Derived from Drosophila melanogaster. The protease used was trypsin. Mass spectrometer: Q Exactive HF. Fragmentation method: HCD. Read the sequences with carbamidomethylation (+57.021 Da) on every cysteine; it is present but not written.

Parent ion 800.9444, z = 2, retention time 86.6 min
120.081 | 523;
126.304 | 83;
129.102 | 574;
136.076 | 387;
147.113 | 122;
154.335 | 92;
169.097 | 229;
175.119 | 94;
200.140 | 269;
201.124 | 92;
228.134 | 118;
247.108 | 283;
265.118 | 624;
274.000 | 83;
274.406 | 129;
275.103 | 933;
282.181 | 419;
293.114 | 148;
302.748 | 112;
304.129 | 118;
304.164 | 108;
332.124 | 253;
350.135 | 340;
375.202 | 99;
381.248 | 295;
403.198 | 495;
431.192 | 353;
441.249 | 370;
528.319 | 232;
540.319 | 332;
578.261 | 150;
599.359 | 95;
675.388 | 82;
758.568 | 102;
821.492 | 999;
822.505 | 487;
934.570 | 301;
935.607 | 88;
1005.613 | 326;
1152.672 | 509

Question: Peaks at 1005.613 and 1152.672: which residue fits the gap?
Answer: The match is phenylalanine (F): gap 147.059, residue mass 147.068.

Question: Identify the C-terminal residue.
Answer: Residue: lysine (K).

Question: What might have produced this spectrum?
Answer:
1. EYGVFALPAIVFFK (prob. 99%)

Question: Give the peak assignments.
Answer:
mz,ion
120.08,imm F
129.10,y1-H2O
136.08,imm Y
147.11,y1
169.10,internal PA
265.12,a2
275.10,b2-H2O
282.18,internal ALP
293.11,b2
304.16,internal GVF
332.12,b3-H2O
350.14,b3
375.20,internal GVFA
381.25,internal PAIV
431.19,b4-H2O
441.25,y3
528.32,internal PAIVF
540.32,y4
578.26,b5-H2O
675.39,internal PAIVFF
821.49,y7
934.57,y8
1005.61,y9
1152.67,y10

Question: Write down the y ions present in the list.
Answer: y1, y3, y4, y7, y8, y9 and y10.

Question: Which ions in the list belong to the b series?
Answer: b2 and b3.